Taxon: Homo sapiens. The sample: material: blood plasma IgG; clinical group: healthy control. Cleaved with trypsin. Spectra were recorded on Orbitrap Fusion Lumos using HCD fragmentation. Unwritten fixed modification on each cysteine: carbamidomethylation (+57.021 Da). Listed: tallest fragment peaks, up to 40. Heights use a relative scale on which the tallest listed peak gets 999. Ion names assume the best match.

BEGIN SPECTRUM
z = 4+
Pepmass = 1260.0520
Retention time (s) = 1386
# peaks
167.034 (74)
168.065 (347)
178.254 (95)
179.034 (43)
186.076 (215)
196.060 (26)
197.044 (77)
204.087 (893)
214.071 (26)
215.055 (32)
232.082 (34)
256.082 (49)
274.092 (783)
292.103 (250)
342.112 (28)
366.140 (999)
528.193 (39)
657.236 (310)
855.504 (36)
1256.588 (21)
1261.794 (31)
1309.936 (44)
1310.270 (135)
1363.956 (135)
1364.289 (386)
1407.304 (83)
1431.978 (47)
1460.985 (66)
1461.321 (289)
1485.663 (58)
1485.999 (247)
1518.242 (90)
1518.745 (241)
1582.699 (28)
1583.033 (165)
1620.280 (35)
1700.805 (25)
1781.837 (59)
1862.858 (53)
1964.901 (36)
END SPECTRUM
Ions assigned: none made
Possible peptides: no confident match
Neutral mass: 5036.179 Da